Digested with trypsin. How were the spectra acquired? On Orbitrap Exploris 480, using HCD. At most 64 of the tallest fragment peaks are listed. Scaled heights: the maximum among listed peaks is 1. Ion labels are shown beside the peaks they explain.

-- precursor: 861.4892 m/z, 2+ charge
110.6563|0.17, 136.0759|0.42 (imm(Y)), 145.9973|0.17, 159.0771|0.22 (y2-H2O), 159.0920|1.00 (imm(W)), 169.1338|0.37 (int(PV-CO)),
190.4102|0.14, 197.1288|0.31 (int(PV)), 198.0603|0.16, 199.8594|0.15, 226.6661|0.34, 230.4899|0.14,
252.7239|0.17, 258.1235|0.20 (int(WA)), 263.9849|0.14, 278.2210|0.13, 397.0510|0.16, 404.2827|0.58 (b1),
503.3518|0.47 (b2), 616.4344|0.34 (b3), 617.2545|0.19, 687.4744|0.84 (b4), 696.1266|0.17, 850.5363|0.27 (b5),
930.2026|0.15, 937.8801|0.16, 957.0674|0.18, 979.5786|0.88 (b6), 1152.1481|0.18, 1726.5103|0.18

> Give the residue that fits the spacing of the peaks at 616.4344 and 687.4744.
The step is 71.0400; alanine (A) has residue mass 71.0371 and matches it.

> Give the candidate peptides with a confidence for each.
[+304.2071]-VVLAYEPVWAIGT
ID confidence: 0.99

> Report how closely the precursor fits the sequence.
The theoretical value, m/z 861.4935, yields a relative error of -5.0 ppm.

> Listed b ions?
b1, b2, b3, b4, b5 and b6.

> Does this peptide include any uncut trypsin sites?
No.